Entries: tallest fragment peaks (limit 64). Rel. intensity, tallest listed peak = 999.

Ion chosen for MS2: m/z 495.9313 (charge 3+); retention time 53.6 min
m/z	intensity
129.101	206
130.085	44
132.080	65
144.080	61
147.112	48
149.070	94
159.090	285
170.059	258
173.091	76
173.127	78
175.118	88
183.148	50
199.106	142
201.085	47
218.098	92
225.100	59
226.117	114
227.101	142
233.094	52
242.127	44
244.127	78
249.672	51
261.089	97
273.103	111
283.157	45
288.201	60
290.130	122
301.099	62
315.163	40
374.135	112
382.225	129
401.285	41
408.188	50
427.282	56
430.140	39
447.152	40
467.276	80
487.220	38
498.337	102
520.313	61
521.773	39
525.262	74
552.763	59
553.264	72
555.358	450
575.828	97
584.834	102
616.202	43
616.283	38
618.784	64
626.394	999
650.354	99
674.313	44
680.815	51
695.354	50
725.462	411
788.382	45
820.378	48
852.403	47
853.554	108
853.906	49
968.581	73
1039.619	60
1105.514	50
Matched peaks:
m/z 175.118: y(1)
m/z 288.201: y(2)
m/z 401.285: y(3)
m/z 498.337: y(4)
m/z 249.672: y(4)++
m/z 555.358: y(5)
m/z 626.394: y(6)
m/z 725.462: y(7)
m/z 853.554: y(8)
m/z 427.282: y(8)++
m/z 968.581: y(9)
m/z 1039.619: y(10)
m/z 520.313: y(10)++
m/z 584.834: y(11)++
m/z 650.354: y(12)++
m/z 575.828: y(11)-H2O++
m/z 290.130: a(2)
m/z 173.091: int EA-CO
m/z 201.085: int EA
m/z 226.117: int AGP
m/z 233.094: int ME-CO
m/z 244.127: int DK
m/z 261.089: int ME
m/z 315.163: int ADK
m/z 447.152: int MEAD
m/z 159.090: imm. W
Peptide call: WMEADKVAGPLLR, almost certain, 99%
PTMs: none
Monoisotopic mass: 1484.7810 Da
Cleavages seen: 12 of 12
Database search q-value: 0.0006
Measured neutral mass: 1484.772 Da

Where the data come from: Proteolytic enzyme: trypsin. Instrument: Orbitrap Fusion Lumos (fragmentation by HCD).